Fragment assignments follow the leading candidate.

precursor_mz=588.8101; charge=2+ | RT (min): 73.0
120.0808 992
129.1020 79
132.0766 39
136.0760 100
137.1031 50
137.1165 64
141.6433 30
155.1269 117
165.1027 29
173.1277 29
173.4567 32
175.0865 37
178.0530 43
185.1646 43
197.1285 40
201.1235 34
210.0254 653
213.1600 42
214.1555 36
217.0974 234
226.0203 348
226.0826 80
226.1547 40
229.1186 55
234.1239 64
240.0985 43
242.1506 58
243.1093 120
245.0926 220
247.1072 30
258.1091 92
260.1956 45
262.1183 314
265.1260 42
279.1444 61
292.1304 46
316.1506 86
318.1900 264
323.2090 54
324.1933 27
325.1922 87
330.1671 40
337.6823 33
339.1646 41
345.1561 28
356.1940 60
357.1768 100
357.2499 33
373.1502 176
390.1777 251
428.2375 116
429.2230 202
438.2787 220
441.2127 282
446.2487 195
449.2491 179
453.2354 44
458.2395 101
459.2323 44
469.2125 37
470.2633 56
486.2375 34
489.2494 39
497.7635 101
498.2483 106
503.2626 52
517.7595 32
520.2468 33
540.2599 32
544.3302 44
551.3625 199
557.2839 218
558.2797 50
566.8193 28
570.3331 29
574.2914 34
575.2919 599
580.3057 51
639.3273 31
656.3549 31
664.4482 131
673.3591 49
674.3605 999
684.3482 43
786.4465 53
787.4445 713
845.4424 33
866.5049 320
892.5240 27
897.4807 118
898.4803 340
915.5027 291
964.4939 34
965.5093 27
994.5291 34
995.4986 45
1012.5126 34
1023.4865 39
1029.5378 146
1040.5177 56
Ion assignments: y1 at 155.13, y2 at 318.19, y3 at 446.25, y4 at 575.29, y5 at 674.36, y5²⁺ at 337.68, y6 at 787.44, y7 at 915.50, y8 at 1029.54, b2 at 262.12, b3 at 390.18, b4 at 503.26, y1-H2O at 137.12, y3-H2O at 428.24, y3-NH3 at 429.22, y4-H2O at 557.28, y4-H2O²⁺ at 279.14, y5-H2O at 656.35, y7-NH3 at 898.48, y7-H2O²⁺ at 449.25, y8-NH3 at 1012.51, b2-NH3 at 245.09, b3-NH3 at 373.15, b4-NH3 at 486.24, a2 at 234.12, int LV-CO at 185.16, int VE-CO at 201.12, int LV at 213.16, int QL-CO at 214.16, int VE at 229.12, int EQ-H2O at 240.10, int QL at 242.15, int NQ at 243.11, int EQ at 258.11, int QY at 292.13, int VEQ-H2O at 339.16, int NQL at 356.19, int VEQ at 357.18, int QLVE at 470.26, immonium F at 120.08, immonium Y at 136.08
Peptide candidates:
#1 FNQLVEQYK(+8): 99%
Mods: a heavy SILAC label on K9 | Chemical formula: C48[13C]6H81N11[15N]2O16 | Precursor mass error: -0.8 ppm | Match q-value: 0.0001 | Protein match: RNA-binding protein 28 (RBM28, Q9NW13) | Species: Homo sapiens | Stretches of unproven order: none

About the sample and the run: The sample analysed here came from Homo sapiens. The sample: strain: HEK293T; material: cells; extract: FLAG pull-down of PP7-tagged RNA. Enzyme: trypsin. Tandem mass spectra were obtained on Orbitrap Fusion by means of HCD fragmentation.